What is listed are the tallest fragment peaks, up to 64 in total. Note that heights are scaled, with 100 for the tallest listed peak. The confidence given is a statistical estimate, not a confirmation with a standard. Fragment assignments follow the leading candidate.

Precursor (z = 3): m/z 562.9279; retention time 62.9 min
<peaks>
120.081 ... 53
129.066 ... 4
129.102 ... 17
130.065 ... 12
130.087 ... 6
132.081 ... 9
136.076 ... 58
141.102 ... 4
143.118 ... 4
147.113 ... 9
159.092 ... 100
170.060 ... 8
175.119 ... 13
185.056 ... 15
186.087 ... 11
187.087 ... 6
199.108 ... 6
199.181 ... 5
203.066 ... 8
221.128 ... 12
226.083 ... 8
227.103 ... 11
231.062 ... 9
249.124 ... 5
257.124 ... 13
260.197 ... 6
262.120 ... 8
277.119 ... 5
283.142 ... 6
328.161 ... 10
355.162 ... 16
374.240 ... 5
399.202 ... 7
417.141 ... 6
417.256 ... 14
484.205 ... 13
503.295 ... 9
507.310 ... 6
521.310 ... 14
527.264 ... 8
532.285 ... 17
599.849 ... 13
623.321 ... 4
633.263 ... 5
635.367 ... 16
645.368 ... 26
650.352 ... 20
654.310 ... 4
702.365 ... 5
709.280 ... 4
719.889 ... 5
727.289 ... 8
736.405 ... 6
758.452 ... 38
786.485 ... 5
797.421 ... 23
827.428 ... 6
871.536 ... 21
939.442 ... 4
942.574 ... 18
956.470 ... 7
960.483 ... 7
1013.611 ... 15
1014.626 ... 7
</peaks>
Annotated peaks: 136.076 imm(Y) | 120.081 imm(F) | 797.421 y6 | 650.352 y5 | 129.102 y1-H2O | 355.162 internal-PEQ | 521.310 y4 | 484.205 internal-PEQE | 147.113 y1 | 503.295 y4-H2O | 226.083 b2-H2O | 727.289 b6 | 960.483 y7 | 260.197 y2 | 130.087 y1-NH3 | 374.240 y3 | 709.280 b6-H2O
Peptide candidates:
- ENPEQEYFEFNLK | 99%
Modifications: none | Molecular formula: C77H107N17O26 | Calculated mass: 1685.7573 Da | Precursor mass error: +2.7 ppm | Share of listed intensity explained: 33% | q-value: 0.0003 | Stretches of unproven order: E1-E6

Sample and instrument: The sample comes from Maribacter sp. MAR_2009_72. Sample conditions: strain: MAR_2009_72 (DSM 29384); material: cells; medium: HaHa_100V with 0.3 g/L casamino acids; treatment: galactose; dose: 2 g/L; time: harvest at OD600 0.25. Enzymatic digestion was performed using trypsin. For these measurements the instrument was Q Exactive HF and fragmentation was done by HCD.